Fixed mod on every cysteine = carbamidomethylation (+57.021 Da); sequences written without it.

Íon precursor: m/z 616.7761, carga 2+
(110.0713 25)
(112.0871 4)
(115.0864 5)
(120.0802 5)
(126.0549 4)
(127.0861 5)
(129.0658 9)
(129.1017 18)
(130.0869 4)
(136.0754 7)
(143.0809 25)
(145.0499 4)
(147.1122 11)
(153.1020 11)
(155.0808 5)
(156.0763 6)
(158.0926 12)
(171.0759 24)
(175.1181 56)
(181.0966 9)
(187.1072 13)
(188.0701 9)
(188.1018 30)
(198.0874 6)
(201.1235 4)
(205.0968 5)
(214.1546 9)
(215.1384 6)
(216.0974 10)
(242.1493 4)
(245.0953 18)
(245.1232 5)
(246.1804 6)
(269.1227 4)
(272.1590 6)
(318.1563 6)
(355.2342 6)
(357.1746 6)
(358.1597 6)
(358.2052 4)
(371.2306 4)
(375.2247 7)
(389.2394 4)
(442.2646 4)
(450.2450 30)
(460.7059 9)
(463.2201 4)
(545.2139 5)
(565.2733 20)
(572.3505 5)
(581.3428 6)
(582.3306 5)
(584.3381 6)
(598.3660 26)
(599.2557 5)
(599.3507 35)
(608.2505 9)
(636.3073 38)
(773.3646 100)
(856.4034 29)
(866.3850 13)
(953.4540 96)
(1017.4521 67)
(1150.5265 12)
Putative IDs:
* NTPM[+15.9949]HADFQR | 0.99
Modifications: oxidation on M4
Formula: C51H77N17O17S
Calculated monoisotopic mass: 1231.5404 Da
Matched intensity: 58%
Bonds covered: 7 of 9
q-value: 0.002
Residues the ladder does not order: N1-T2, F8-Q9
Ions assigned:
- 175.1181: y1 +R
- 450.2450: y3 +FQ
- 565.2733: y4 +D
- 636.3073: y5 +A
- 773.3646: y6 +H
- 460.7059: y7(2+) +M[+15.9949]
- 1017.4521: y8 +P
- 216.0974: b2 +NT
- 158.0926: y1-NH3
- 856.4034: y7-CH4SO
- 953.4540: y8-CH4SO
- 198.0874: b2-H2O
- 188.1018: a2
- 245.0953: internal PM[+15.9949]
- 110.0713: imm(H)
- 112.0871: imm(R-NH3)
- 120.0802: imm(F)

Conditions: The digesting enzyme was trypsin. Tandem mass spectra were obtained on Q Exactive. Fragment peaks have been charge-reduced to 1+ wherever their charge could be determined.